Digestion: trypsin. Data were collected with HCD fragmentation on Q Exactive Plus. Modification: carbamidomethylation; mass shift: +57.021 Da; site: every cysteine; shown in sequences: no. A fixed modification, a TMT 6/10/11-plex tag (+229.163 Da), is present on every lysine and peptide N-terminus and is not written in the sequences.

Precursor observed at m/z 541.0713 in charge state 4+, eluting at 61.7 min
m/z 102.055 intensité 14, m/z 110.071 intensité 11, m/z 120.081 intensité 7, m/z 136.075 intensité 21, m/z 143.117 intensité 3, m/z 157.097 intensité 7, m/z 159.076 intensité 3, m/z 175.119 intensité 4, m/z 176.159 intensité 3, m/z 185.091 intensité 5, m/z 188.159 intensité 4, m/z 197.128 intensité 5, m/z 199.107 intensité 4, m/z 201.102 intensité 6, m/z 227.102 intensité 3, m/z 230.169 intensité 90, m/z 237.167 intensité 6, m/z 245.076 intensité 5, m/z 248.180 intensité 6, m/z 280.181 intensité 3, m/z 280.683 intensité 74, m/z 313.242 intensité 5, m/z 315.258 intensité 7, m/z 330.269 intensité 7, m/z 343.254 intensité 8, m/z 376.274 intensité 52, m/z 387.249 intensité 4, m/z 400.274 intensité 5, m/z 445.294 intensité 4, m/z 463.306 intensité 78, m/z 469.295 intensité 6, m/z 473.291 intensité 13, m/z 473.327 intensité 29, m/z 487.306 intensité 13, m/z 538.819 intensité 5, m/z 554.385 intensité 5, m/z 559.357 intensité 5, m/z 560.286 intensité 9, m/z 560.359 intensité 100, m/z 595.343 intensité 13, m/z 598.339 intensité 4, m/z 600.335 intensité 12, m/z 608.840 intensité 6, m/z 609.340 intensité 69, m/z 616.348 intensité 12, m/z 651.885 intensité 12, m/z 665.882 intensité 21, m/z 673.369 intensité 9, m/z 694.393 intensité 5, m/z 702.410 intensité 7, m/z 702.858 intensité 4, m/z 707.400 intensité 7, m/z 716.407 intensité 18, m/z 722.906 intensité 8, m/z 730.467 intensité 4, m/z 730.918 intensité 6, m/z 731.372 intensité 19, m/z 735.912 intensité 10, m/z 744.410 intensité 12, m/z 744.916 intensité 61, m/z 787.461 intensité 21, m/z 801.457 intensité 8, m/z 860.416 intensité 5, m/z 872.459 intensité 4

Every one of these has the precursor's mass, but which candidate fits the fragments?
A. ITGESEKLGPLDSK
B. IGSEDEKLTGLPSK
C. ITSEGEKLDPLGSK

Answer: B

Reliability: 0.99
Assignments: 560.359 is y3+ | 230.169 is tag ion | 463.306 is y2+ | 280.683 is y3++ | 609.340 is b7++ | 744.916 is b10++ | 376.274 is y1+ | 665.882 is b8++ | 731.372 is b5+ | 716.407 is b9++ | 102.055 is imm. E | 487.306 is b3+ | 600.335 is b7-H2O++ | 616.348 is b4+ | 735.912 is b10-H2O++ | 343.254 is b1+ | 801.457 is b11++ | 707.400 is b9-H2O++ | 157.097 is int PS-CO | 315.258 is a1+ | 469.295 is b3-H2O+ | 860.416 is b6+ | 400.274 is b2+ | 245.076 is int ED | 185.091 is int PS | 730.467 is y5+ | 445.294 is y2-H2O+ | 598.339 is b4-H2O+ | 159.076 is int TG